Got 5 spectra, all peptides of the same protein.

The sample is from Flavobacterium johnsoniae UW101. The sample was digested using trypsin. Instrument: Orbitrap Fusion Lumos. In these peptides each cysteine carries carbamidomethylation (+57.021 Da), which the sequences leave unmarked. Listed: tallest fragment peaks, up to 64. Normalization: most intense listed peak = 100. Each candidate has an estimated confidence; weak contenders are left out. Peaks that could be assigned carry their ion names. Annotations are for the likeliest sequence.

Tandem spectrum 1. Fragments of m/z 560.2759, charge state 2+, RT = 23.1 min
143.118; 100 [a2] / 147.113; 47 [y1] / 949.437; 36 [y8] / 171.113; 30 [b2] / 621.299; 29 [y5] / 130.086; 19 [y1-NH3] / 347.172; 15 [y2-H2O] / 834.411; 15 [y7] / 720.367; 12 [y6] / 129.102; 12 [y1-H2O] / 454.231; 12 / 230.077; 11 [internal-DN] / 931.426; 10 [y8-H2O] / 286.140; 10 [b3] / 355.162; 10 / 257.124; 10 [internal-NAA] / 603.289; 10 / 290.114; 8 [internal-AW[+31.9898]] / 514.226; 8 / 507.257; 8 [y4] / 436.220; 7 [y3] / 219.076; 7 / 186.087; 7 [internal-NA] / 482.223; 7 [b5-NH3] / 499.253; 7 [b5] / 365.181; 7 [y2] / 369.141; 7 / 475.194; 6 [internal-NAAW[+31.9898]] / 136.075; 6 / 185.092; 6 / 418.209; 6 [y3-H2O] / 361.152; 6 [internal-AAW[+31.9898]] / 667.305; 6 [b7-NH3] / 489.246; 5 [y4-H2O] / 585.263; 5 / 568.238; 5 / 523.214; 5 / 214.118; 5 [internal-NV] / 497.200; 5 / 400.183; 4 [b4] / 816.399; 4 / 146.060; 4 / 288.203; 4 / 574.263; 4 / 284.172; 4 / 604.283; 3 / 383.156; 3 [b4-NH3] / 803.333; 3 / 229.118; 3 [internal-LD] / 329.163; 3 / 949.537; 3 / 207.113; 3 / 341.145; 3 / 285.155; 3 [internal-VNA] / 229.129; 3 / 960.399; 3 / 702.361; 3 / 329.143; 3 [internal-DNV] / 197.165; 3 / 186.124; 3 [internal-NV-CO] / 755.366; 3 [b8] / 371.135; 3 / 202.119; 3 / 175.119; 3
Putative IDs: {"GLDNVNAAW[+31.9898]K": 0.90}

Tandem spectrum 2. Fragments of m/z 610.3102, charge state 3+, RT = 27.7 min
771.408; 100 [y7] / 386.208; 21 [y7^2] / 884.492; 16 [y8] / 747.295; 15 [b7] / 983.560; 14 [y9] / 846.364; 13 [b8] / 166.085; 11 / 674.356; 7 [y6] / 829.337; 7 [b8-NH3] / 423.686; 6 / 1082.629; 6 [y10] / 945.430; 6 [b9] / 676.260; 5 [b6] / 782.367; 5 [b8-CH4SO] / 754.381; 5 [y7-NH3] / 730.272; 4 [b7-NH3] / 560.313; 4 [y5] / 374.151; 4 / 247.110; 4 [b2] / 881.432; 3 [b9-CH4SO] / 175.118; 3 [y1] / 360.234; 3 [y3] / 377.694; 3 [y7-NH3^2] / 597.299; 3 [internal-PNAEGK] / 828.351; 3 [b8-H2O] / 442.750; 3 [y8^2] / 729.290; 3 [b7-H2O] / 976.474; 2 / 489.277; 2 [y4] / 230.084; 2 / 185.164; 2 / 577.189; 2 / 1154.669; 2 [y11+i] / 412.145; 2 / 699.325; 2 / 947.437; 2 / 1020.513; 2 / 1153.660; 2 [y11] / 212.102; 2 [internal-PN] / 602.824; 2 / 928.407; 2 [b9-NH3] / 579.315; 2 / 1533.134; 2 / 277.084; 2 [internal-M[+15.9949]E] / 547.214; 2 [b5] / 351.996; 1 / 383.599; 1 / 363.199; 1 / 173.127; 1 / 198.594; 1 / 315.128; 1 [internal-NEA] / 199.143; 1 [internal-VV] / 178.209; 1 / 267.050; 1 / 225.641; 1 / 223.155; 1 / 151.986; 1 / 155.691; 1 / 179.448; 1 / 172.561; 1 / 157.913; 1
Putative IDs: {"VM[+15.9949]EGNEAVVIPNAEGKR": 0.99}

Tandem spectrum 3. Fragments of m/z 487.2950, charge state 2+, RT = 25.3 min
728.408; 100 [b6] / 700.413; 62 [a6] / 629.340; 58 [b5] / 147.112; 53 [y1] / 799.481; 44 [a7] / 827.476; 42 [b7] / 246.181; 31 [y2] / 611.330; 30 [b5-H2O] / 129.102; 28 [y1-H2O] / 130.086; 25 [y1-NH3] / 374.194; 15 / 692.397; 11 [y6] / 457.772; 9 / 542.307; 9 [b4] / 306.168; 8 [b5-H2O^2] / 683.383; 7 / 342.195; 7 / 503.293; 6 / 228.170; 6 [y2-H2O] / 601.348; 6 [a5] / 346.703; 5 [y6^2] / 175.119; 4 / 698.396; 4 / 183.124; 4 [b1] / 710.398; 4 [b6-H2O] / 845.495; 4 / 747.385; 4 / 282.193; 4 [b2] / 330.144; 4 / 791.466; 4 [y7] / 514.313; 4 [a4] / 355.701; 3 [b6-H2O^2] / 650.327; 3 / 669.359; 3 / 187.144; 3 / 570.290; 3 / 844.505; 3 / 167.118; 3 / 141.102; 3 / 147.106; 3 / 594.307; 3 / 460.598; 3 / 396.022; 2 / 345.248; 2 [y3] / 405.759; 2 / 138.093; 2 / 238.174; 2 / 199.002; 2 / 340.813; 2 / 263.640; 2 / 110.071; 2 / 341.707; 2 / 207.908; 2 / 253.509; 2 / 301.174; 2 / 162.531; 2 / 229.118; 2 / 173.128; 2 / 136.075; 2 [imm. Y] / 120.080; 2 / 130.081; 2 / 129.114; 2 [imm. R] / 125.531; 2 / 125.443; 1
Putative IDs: {"[+26.0157]-RVPYSVVK": 0.85, "something unlisted": 0.15}

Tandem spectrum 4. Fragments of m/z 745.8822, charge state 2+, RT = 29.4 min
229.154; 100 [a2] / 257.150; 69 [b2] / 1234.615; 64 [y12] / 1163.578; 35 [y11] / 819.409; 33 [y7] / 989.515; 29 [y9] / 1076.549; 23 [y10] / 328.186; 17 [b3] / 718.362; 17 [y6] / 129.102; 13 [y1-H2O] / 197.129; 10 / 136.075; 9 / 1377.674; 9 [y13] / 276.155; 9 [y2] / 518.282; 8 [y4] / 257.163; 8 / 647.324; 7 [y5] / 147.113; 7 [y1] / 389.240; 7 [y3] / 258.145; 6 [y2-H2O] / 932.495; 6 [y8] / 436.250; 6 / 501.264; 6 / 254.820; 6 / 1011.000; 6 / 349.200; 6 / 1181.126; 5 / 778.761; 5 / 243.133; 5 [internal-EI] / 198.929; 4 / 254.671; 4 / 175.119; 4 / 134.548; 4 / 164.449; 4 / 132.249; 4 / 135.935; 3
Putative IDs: {"IE[+14.0157]ASSGLTAEEIEK": 0.90}

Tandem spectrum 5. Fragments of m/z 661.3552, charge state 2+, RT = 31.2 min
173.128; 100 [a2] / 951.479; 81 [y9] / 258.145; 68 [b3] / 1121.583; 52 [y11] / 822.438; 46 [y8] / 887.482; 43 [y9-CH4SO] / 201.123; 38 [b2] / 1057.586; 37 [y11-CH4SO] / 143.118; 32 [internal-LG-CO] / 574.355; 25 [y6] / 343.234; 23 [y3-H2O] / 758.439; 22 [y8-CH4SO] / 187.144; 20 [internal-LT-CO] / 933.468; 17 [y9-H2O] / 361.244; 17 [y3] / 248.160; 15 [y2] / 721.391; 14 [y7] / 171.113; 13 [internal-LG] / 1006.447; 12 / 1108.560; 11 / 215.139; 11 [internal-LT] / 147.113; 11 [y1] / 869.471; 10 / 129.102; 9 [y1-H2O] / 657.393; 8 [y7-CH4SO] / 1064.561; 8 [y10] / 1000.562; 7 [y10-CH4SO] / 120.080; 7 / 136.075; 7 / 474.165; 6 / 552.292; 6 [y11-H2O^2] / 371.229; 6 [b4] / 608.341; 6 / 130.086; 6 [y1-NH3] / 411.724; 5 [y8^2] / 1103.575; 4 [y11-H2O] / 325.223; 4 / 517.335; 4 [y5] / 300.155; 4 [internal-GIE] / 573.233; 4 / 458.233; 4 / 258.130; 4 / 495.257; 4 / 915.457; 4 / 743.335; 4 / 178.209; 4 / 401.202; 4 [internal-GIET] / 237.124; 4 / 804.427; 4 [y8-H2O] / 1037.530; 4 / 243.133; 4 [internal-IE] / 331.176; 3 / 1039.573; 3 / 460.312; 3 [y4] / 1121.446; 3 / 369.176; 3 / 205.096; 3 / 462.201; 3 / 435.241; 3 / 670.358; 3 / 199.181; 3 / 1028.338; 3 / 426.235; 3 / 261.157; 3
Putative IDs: {"SLGIETM[+15.9949]GGVLTK": 0.99}

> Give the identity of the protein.
Chaperone protein DnaK (dnaK, A5FGL1).

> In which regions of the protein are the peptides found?
VMEGNEAVVIPNAEGKR (18-34), RVPYSVVK (86-93), SLGIETMGGVLTK (392-404), IEASSGLTAEEIEK (495-508), GLDNVNAAWK (581-590).

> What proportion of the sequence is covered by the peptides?
Sequence coverage is 10% (62 of 627 residues).